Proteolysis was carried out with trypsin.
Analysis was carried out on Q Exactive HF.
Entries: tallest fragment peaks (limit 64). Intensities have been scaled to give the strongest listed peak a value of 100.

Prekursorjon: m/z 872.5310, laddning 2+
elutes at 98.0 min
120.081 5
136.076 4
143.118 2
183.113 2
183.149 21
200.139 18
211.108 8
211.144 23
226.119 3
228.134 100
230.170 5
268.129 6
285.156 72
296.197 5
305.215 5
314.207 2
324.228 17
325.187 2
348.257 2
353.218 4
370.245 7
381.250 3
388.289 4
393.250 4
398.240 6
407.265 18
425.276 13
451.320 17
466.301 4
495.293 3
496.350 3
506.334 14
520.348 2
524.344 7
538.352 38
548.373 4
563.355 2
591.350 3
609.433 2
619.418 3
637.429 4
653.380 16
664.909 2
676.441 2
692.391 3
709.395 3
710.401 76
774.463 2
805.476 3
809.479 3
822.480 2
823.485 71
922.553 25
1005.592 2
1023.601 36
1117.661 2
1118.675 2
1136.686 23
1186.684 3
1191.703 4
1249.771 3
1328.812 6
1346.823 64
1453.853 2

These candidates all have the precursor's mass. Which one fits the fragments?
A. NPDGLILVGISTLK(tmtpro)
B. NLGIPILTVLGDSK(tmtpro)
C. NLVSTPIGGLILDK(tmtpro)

Select B (NLGIPILTVLGDSK(tmtpro)).

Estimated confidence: 0.99
Fragment matches:
  183.149 int. IP-CO
  200.139 a2+
  211.108 b2-NH3+
  211.144 int. IP
  228.134 b2+
  268.129 b3-NH3+
  285.156 b3+
  296.197 int. LTV-H2O
  305.215 whole tag
  314.207 int. LTV
  324.228 int. IPI
  370.245 a4+
  381.250 int. LGIP
  398.240 b4+
  425.276 int. PILT
  451.320 y1+
  495.293 b5+
  524.344 int. PILTV
  538.352 y2+
  591.350 b6-NH3+
  637.429 int. PILTVL
  653.380 y3+
  664.909 y10-H2O++
  692.391 y4-H2O+
  710.401 y4+
  805.476 b8-NH3+
  823.485 y5+
  922.553 y6+
  1005.592 y7-H2O+
  1023.601 y7+
  1118.675 y8-H2O+
  1136.686 y8+
  1249.771 y9+
  1328.812 y10-H2O+
  1346.823 y10+